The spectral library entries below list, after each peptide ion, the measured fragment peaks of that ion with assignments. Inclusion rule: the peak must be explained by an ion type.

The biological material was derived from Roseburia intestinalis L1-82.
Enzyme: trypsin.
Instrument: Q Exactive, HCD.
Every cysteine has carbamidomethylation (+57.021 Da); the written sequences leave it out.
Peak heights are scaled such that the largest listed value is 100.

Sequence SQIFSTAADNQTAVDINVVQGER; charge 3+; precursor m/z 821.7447
173.092 5 TA internal
175.119 15 y1
186.124 3 NV-CO internal
187.071 3 AD internal
199.071 8 b2-NH3
201.123 7 DI-CO internal
214.118 3 NV internal
216.098 100 b2
228.134 4 IN internal
229.118 4 DI internal
233.165 4 IF-CO internal
235.107 3 FS internal
243.108 3 NQ internal
261.159 4 IF internal
286.139 3 AVD internal
329.182 36 b3
343.160 5 DIN internal
344.157 3 y3-NH3
361.183 20 y3
442.231 4 VDIN internal
448.255 3 a4
472.214 5 y4-NH3
476.250 9 b4
489.241 20 y4
588.310 35 y5
687.378 13 y6
801.421 38 y7
914.505 22 y8
1012.507 3 y9-NH3
1029.532 49 y9
1128.600 29 y10
1199.638 24 y11
1300.689 14 y12
ID confidence: 99%

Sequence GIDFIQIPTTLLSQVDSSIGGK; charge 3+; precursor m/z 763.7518
171.113 50 b2
183.149 27 IP-CO internal
187.144 25 TL-CO internal
199.180 15 LL-CO internal
201.123 19 LS internal
204.134 24 y2
211.144 20 IP internal
214.155 23 IQ-CO internal
215.139 21 TL internal
216.098 36 SQ internal
227.175 15 LL internal
235.107 28 DF-CO internal
242.150 41 IQ internal
261.155 76 y3
263.102 33 DF internal
282.145 45 PTT-H2O internal
286.139 89 b3
300.156 17 PTT internal
374.239 28 y4
376.186 23 IDF internal
405.213 21 a4
413.239 33 IPTT internal
433.208 47 b4
461.272 26 y5
518.296 21 a5
526.324 24 PTTLL internal
546.293 22 b5
548.304 48 y6
663.330 88 y7
674.350 27 b6
787.432 29 b7
873.433 20 y9-NH3
890.457 25 y9
977.488 100 y10
1090.574 31 y11
1502.809 17 y15
ID confidence: 99%